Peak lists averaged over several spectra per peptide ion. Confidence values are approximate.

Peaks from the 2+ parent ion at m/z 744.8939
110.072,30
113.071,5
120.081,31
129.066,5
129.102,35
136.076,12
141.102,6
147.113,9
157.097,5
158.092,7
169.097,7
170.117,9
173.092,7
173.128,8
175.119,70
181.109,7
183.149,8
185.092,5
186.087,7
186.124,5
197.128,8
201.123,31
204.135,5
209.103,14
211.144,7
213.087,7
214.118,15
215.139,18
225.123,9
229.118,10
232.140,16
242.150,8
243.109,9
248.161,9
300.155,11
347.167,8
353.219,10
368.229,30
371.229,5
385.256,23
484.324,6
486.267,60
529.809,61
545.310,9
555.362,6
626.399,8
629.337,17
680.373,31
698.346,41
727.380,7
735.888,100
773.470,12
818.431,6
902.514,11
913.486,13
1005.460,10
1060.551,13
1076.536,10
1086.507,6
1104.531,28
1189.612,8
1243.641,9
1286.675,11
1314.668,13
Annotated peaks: y1 = 175.119; y3 = 385.256; y4 = 484.324; y5 = 555.362; y6 = 626.399; y7 = 773.470; y8 = 902.514; y9(2+) = 529.809; y12(2+) = 680.373; b2 = 229.118; b9 = 1005.460; b10 = 1104.531; b12 = 1314.668; y1-NH3 = 158.092; y3-NH3 = 368.229; y11-NH3 = 1243.641; a2 = 201.123; a10 = 1076.536; a12 = 1286.675; precursor-H2O(2+) = 735.888; int. PI-CO = 183.149; int. VP = 197.128; int. PI = 211.144; int. AAV = 242.150; immonium F = 120.081
Sequences that fit: {"EVSDREFAAVPIR": "99%"}
PTMs: none; Chemical formula: C65H105N19O21; Explained intensity: 53%; Residues the ladder does not order: S3-D4, P11-I12

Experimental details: The sample derives from Escherichia coli. Peptides were fragmented with HCD.